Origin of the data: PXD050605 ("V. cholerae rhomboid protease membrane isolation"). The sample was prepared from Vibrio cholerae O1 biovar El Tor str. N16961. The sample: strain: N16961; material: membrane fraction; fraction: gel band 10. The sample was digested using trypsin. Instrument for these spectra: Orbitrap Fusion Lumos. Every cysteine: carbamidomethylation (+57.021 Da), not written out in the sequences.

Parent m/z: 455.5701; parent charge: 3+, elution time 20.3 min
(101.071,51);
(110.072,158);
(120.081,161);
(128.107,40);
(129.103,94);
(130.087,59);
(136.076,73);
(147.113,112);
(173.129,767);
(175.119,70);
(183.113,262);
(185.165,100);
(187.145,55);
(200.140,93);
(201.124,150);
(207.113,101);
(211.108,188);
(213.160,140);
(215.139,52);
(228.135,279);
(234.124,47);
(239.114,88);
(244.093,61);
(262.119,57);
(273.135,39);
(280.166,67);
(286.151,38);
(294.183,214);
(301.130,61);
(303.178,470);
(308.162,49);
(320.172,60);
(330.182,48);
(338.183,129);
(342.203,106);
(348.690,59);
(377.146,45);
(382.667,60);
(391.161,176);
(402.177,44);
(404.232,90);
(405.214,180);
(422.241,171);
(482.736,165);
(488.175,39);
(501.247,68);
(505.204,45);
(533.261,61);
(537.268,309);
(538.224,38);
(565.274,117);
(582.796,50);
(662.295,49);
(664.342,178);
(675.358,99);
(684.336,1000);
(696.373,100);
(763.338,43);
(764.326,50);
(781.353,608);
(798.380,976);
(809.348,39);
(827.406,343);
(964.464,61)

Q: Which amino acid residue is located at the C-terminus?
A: R, arginine.

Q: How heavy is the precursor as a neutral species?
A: M = (m/z − 1.00728) × 3 = 1363.688 Da.

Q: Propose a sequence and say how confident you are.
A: SLVTHYVFDQR (0.99)

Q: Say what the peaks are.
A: {"Imm-Q": 101.07, "Imm-H": 110.07, "Imm-F": 120.08, "Imm-Y": 136.08, "a2": 173.13, "y1": 175.12, "b2-H2O": 183.11, "b2": 201.12, "y2-NH3": 286.15, "y2": 303.18, "int. VTH-H2O": 320.17, "int. VTH": 338.18, "int. FDQ": 391.16, "int. THY": 402.18, "y7 2+": 482.74, "int. VTHY": 501.25, "y8 2+": 533.26, "y4": 565.27, "y9 2+": 582.80, "y5": 664.34, "y6": 827.41, "y7": 964.46}
Apparently also in the isolation window: LNFDQFK/2 at m/z 456.23, with y1 147.11, b2 228.14, y2 294.18, y3 422.24, y4 537.27, y5 684.34, y6 798.38